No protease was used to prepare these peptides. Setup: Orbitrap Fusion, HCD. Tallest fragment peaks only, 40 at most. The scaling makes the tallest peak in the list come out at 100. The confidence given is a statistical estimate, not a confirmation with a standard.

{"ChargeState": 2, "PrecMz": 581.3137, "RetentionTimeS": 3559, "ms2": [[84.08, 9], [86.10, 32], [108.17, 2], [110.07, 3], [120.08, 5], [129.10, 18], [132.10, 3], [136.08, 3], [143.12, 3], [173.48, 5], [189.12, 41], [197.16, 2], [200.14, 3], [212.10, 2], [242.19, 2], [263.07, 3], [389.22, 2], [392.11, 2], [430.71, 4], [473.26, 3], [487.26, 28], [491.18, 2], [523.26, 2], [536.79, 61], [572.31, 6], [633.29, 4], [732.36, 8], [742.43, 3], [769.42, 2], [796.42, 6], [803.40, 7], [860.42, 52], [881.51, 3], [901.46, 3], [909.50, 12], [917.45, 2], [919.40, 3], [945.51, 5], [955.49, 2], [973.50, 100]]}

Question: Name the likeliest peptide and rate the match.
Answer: KLM[Oxidation]DEVAGIVA
ID confidence: confident
Close rivals: n/a

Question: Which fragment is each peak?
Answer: 84.08 Imm-K-NH3; 86.10 Imm-L/I; 189.12 y2+; 242.19 b2+; 263.07 int. M[Oxidation]D; 389.22 b3+; 392.11 int. M[Oxidation]DE; 430.71 b8++; 487.26 b9++; 491.18 int. M[Oxidation]DEV; 536.79 b10++; 572.31 precursor-H2O++; 633.29 b5+; 732.36 b6+; 796.42 b8-CH4SO+; 803.40 b7+; 860.42 b8+; 909.50 b9-CH4SO+; 945.51 a9+; 955.49 b9-H2O+; 973.50 b9+

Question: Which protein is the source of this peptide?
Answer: Cytosolic acyl coenzyme A thioester hydrolase (ACOT7, O00154), residues 252 to 262.